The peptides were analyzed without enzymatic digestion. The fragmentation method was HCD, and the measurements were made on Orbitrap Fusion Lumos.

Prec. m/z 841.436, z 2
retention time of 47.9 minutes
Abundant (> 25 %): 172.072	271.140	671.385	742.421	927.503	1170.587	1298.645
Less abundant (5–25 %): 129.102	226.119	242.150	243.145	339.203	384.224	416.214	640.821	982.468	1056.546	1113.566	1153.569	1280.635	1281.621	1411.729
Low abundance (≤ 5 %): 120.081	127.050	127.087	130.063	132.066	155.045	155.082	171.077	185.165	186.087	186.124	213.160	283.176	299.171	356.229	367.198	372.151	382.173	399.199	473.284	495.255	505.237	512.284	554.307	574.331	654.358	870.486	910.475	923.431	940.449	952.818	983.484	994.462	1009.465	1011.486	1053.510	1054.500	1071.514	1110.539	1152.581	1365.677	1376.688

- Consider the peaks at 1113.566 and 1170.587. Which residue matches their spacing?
  The gap comes to 57.021. The residue that fits is glycine (G), residue mass 57.021.

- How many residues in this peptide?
  The peptide has 17 residues.

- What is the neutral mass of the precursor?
  Applying (m/z − 1.00728) × 2 yields 1680.857 Da.

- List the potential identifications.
  GNVLQGGEGQAPTRQAV (0.99)

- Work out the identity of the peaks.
  473.284 = y4 | 574.331 = y5 | 671.385 = y6 | 742.421 = y7 | 870.486 = y8 | 927.503 = y9 | 1056.546 = y10 | 1113.566 = y11 | 1170.587 = y12 | 1298.645 = y13 | 1411.729 = y14 | 172.072 = b2 | 271.140 = b3 | 384.224 = b4 | 512.284 = b5 | 940.449 = b10 | 1011.486 = b11 | 1365.677 = b14 | 299.171 = y3-H2O | 654.358 = y6-NH3 | 910.475 = y9-NH3 | 1152.581 = y12-H2O | 1153.569 = y12-NH3 | 1280.635 = y13-H2O | 1281.621 = y13-NH3 | 640.821 = y13-H2O²⁺ | 155.045 = b2-NH3 | 367.198 = b4-NH3 | 495.255 = b5-NH3 | 923.431 = b10-NH3 | 994.462 = b11-NH3 | 243.145 = a3 | 356.229 = a4 | 983.484 = a11 | 185.165 = int VL-CO | 186.087 = int QG | 213.160 = int VL | 242.150 = int LQ | 372.151 = int QGGE | 554.307 = int PTRQA

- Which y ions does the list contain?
  y4, y5, y6, y7, y8, y9, y10, y11, y12, y13 and y14.

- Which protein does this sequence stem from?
  Acetyl-CoA acetyltransferase, mitochondrial (ACAT1, P24752), residues 92 to 108.